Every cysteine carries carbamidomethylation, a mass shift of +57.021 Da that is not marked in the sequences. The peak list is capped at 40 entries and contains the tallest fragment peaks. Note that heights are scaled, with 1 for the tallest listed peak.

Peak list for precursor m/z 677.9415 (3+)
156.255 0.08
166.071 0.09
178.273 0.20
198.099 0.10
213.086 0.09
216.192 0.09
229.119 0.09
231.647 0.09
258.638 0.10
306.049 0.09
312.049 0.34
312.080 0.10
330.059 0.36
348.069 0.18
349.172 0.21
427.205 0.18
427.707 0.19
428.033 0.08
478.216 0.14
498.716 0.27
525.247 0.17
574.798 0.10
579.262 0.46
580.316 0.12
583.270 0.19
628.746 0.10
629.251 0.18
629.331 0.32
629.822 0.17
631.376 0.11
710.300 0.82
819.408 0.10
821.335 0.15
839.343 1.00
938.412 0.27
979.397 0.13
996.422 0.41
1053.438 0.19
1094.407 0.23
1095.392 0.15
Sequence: no confident match
Measured neutral mass: 2030.803 Da

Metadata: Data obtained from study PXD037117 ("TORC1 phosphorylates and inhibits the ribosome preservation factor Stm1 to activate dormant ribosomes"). The study covers Saccharomyces cerevisiae and Homo sapiens. Conditions of this sample: extract: phosphopeptides (Fe(III)-IMAC enrichment). The instrument used was Orbitrap Fusion Lumos.